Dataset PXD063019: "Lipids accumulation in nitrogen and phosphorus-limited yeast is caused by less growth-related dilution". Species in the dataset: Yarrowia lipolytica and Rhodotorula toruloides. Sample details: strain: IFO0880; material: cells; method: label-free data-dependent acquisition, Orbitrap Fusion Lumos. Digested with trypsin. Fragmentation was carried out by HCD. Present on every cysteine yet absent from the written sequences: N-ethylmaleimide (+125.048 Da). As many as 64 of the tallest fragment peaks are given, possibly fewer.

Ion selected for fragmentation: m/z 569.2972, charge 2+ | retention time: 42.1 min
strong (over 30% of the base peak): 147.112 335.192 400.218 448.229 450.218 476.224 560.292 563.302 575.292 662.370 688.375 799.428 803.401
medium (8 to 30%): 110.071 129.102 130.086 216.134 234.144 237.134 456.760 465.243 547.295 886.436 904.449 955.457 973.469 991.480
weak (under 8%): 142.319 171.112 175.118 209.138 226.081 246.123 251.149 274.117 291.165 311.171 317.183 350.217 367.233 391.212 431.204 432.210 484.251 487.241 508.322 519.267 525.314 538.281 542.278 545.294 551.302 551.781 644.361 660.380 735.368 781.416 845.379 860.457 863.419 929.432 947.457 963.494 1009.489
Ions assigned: [(476.224, "b4"), (803.401, "b7"), (662.370, "y6"), (400.218, "y7²⁺"), (335.192, "y3"), (575.292, "b5"), (563.302, "y5"), (560.292, "p-H2O²⁺"), (448.229, "a4"), (147.112, "y1"), (688.375, "b6"), (799.428, "y7"), (450.218, "y4"), (129.102, "y1-H2O"), (547.295, "a5"), (234.144, "y2"), (110.071, "immonium H"), (130.086, "y1-NH3"), (886.436, "b8-H2O"), (904.449, "b8"), (456.760, "y8²⁺"), (973.469, "b9-H2O"), (216.134, "y2-H2O"), (991.480, "b9"), (465.243, "int HVID"), (237.134, "int HV"), (311.171, "a3"), (432.210, "y4-H2O"), (391.212, "y7-H2O²⁺"), (545.294, "y5-H2O"), (644.361, "y6-H2O"), (209.138, "int HV-CO"), (781.416, "y7-H2O"), (660.380, "a6"), (487.241, "b9-H2O²⁺"), (226.081, "b2"), (317.183, "y3-H2O"), (251.149, "int IH"), (350.217, "int IHV")]
Proposed peptide: [Gln->pyro-Glu]-QNIHVIDTSK, high, 99%
PTMs: cyclisation to pyroglutamate on the N-terminus
Chemical formula: C49H80N14O17
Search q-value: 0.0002
Stretches of unproven order: Q1-N2